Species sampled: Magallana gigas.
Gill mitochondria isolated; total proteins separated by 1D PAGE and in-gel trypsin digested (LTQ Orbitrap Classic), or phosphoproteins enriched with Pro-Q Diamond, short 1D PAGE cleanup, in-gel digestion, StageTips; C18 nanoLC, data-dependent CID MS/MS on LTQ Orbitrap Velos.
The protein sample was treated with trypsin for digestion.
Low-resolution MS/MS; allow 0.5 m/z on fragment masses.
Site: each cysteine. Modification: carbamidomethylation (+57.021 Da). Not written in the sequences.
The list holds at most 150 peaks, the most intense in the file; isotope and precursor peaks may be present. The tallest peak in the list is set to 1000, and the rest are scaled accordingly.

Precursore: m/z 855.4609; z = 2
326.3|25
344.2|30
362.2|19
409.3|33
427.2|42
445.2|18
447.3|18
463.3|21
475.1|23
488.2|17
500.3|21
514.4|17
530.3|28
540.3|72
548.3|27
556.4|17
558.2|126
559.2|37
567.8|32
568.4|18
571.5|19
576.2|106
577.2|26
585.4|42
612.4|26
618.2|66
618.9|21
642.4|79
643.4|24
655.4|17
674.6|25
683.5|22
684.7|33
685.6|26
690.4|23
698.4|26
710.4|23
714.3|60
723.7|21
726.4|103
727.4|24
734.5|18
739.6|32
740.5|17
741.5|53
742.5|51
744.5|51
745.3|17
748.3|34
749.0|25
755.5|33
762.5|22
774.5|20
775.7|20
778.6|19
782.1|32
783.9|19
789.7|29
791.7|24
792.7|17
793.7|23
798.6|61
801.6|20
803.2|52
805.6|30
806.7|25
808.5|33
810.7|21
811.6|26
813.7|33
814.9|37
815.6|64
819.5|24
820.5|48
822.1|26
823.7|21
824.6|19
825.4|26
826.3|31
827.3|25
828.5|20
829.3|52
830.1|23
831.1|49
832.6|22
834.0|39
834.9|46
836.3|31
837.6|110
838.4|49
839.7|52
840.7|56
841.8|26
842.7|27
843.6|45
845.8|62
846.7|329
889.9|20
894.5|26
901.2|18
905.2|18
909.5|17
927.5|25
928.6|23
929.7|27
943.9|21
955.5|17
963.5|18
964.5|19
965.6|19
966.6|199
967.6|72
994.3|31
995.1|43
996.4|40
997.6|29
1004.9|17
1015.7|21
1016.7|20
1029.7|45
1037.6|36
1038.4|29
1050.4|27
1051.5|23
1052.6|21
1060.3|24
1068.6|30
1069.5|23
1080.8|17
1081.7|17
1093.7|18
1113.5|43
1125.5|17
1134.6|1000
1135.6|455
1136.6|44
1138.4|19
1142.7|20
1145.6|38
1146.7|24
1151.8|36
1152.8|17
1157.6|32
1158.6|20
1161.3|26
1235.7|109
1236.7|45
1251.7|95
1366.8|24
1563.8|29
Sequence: LTEMTPAPNLGPVEIK
Reliability: almost certain, 99%
Theoretical neutral mass: 1708.9070 Da; Share of listed intensity explained: 45%; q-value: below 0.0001; Measured neutral mass: 1708.907 Da; Residues the ladder does not order: L1-E3, P8-N9, P12-I15
Peaks accounted for: b3 344.2; a5 548.3; b5-H2O 558.2; b5-H2O isotope 559.2; b5 576.2; b5 isotope 577.2; y5 585.4; y6 642.4; y6 isotope 643.4; b7-H2O 726.4; b7-H2O isotope 727.4; y7 755.5; precursor-H2O++ 846.7; b9 955.5; y9 966.6; y9 isotope 967.6; y10 1037.6; y10 isotope 1038.4; b10 1068.6; b10 isotope 1069.5; b11 1125.5; y11 1134.6; y11 isotope 1135.6; y12 1235.7; y12 isotope 1236.7; y13 1366.8; b15 1563.8